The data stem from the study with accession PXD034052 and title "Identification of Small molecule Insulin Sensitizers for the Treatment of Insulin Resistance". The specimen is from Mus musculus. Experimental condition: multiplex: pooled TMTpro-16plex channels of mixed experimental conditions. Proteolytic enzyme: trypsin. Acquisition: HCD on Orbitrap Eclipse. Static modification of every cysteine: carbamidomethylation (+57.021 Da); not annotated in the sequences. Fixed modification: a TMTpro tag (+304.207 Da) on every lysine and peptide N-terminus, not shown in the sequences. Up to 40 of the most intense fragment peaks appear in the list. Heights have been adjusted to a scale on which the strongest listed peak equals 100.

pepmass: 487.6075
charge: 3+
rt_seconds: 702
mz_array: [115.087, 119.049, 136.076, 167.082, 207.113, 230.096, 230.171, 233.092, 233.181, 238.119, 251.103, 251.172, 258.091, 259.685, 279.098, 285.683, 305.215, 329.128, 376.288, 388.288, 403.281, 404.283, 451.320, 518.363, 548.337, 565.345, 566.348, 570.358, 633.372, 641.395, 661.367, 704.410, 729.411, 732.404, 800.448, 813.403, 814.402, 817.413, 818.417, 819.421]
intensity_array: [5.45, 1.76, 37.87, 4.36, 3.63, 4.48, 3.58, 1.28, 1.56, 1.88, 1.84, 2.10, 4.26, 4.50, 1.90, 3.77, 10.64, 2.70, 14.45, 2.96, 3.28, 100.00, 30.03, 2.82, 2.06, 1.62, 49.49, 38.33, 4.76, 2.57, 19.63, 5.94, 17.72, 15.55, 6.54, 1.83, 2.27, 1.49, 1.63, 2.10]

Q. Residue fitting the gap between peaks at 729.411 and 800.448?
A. The interval measures 71.037 and matches alanine (A), residue mass 71.037.

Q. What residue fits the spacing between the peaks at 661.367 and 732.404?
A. They sit 71.037 apart, and that matches alanine (A) (residue mass 71.037).

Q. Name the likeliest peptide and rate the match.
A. VPCAYDK
Estimated confidence: 99%

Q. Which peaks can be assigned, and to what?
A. b1 (404.283), y2 (566.348), imm Y (136.076), y1 (451.320), b3 (661.367), y3 (729.411), b4 (732.404), a1 (376.288), whole tag (305.215), y4 (800.448), a4 (704.410), a3 (633.372), int. PC-CO (230.096), int. PC (258.091), int. PCA (329.128), y2-H2O (548.337), int. YD (279.098), int. YD-CO (251.103)

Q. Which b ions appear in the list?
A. b1, b3 and b4.